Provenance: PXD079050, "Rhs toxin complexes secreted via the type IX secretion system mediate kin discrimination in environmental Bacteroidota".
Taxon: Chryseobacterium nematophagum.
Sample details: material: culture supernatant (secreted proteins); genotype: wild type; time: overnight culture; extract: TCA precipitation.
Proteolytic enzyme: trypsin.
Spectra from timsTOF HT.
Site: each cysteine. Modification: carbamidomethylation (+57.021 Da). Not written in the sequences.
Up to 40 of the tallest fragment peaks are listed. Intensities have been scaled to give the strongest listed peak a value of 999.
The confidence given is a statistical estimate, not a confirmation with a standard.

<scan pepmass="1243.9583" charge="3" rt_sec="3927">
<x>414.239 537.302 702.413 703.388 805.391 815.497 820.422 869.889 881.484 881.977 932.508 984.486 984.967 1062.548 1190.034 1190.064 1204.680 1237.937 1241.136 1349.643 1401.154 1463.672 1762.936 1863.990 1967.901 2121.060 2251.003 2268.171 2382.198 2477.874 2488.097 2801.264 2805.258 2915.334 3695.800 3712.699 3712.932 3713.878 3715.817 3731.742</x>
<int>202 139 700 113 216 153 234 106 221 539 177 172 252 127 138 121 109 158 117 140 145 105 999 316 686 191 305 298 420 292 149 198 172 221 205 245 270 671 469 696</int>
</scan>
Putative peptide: NSIVYSDRENAVNFEQTPGQQ[Deamidated]FEFLIQNSLLK - 45%; or NSIVYSDRENAVNFEQTPGQ[Deamidated]QFEFLIQNSLLK - 45%; or something else - 10%
Too few site-determining ions to place the modification firmly.
Organism: Chryseobacterium nematophagum; Measured neutral mass: 3728.853 Da
Ions assigned under the best match:
414.24 b4
702.41 y6
805.39 b14++
815.50 y7
869.89 b15++
881.98 y15++
932.51 y16++
1190.03 b21++
1204.68 y10
1237.94 p-H2O+++
1241.14 y21++
1762.94 y15
1863.99 y16
1967.90 b17
2121.06 y18
2268.17 y19
2382.20 y20
2915.33 b25